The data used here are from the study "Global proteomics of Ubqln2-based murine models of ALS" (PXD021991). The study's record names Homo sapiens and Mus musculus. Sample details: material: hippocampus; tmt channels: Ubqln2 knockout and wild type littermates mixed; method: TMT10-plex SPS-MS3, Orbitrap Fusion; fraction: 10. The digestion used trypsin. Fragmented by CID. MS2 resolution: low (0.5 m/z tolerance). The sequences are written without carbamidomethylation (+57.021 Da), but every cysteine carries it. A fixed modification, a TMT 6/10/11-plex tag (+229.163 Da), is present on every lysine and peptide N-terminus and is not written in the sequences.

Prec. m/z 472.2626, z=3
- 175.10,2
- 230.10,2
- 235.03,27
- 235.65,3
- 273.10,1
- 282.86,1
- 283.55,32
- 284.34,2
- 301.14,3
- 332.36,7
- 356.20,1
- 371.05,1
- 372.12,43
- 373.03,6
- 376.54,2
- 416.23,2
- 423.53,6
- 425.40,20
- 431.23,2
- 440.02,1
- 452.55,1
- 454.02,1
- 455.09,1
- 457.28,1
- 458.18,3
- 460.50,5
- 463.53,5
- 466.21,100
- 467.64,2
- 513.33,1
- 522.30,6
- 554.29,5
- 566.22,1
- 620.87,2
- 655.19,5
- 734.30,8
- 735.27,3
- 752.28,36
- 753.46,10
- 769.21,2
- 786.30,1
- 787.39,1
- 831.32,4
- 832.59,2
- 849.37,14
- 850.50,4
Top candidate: AAPPPPTQNHR
Certainty: 99%
Modifications: only the fixed ones
Molecular formula: C59[13C]4H100N19[15N]O17
Calculated monoisotopic mass: 1413.7680 Da
Mass error: -1.4 ppm
Intensity explained: 84%
Backbone bonds with an ion: 8 of 10
Precursor neutral mass: 1413.766 Da
Order not shown by the fragments: Q8-H10
Ions assigned:
  175.10 y_1
  554.29 y_4
  655.19 y_5
  752.28 y_6
  376.54 y_6^2
  849.37 y_7
  425.40 y_7^2
  522.30 y_9^2
  301.14 b_1
  235.03 b_3^2
  332.36 b_5^2
  734.30 y_6-18
  831.32 y_7-18
  283.55 b_4^2 or y_7^3
  372.12 b_2 or y_10^3
  466.21 p-18^3
  753.46 y_6 13C
  850.50 y_7 13C